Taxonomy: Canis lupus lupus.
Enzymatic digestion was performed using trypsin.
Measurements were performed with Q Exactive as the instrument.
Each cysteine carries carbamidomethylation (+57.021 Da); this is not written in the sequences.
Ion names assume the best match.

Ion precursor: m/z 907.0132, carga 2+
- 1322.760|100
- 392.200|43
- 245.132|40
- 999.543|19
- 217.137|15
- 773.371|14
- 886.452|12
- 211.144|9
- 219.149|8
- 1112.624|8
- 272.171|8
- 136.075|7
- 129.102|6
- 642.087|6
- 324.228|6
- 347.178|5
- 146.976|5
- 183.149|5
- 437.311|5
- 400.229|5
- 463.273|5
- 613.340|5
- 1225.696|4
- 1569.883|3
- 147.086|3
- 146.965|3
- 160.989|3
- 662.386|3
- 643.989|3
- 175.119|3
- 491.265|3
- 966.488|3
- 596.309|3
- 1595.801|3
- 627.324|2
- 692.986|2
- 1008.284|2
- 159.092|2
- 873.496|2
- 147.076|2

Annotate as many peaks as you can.
175.12 is y1+ +R; 272.17 is y2+ +P; 400.23 is y3+ +Q; 613.34 is y5+ +NV; 773.37 is y6+ +C; 886.45 is y7+ +L; 999.54 is y8+ +L; 1112.62 is y9+ +L; 1225.70 is y10+ +L; 1322.76 is y11+ +P; 245.13 is b2+ +ML; 392.20 is b3+ +F; 491.27 is b4+ +V; 596.31 is y5-NH3+; 217.14 is a2+; 463.27 is a4+; 183.15 is int PL-CO; 211.14 is int PL; 324.23 is int PLL; 437.31 is int PLLL

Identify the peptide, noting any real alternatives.
MLFVPLLLLCNVQPR (99%)

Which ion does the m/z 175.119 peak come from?
Ion: y1+. m/z: 175.119. Corresponds to the last residue (R), charge 1+.

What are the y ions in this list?
y1, y2, y3, y5, y6, y7, y8, y9, y10 and y11.

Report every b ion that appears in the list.
b2, b3 and b4.